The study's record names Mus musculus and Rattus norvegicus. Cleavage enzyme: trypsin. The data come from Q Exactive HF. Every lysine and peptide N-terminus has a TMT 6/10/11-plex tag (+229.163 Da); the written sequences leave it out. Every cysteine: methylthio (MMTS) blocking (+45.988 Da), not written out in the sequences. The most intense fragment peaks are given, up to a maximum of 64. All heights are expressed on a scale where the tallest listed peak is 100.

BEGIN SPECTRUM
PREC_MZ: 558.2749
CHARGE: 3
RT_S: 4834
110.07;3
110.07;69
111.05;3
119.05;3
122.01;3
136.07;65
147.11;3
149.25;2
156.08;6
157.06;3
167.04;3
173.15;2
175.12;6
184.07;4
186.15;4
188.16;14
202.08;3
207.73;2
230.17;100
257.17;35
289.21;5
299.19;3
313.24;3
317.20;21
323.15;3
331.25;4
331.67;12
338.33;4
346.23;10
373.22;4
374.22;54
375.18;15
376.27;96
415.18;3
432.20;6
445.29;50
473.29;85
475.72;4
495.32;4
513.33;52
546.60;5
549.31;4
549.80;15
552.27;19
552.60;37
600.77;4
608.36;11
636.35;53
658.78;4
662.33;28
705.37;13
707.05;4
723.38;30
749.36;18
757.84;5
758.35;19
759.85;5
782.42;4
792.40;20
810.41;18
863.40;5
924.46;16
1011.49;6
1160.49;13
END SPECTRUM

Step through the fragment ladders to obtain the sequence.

Precursor: m/z 558.2749; charge: 3+; neutral mass: 1671.803 Da.

From the C-terminus, the y series, with water plus one proton (19.018) as its origin:
y1 376.27: +357.25 = K(+229.16)
y2 513.33: +137.06 = H
y3 662.33: +149.00 = C(+45.99)
y4 749.36: +87.03 = S
y5 863.40: +114.04 = N
What remains between the final y ion and the whole peptide (MH+)? 809.41 = an open gap

b ladder from the N-terminus, baseline proton = 1.007:
b1 317.20: +316.19 = S with the terminal +229.16
b2 374.22: +57.02 = G
b3 473.29: +99.07 = V
b4 636.35: +163.06 = Y
b5 723.38: +87.03 = S
b6 810.41: +87.03 = S
b7 924.46: +114.05 = N
b8 1011.49: +87.03 = S
b9 1160.49: +149.00 = C(+45.99)
From the final b ion to the full peptide (MH+, water subtracted): 494.31 = a gap consistent with H + K(+229.16)

The peptide matched here is SGVYSSNSCHK; its mass is calculated as 1671.811 Da.

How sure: almost certain
Interpreted peaks: 110.07 imm H | 136.07 imm Y | 184.07 int. SN-H2O | 202.08 int. SN | 230.17 intact tag | 257.17 y2^2 | 289.21 a1 | 317.20 b1 | 323.15 y3-NH3^2 | 331.67 y3^2 | 346.23 a2 | 374.22 b2 | 375.18 y4^2 | 376.27 y1 | 432.20 y5^2 | 445.29 a3 | 473.29 b3 | 475.72 y6^2 | 495.32 y2-H2O | 513.33 y2 | 552.27 precursor-H2O^3 | 552.60 precursor-NH3^3 | 600.77 y8^2 | 608.36 a4 | 636.35 b4 | 662.33 y3 | 705.37 b5-H2O | 723.38 b5 | 749.36 y4 | 782.42 a6 | 792.40 b6-H2O | 810.41 b6 | 863.40 y5 | 924.46 b7 | 1011.49 b8 | 1160.49 b9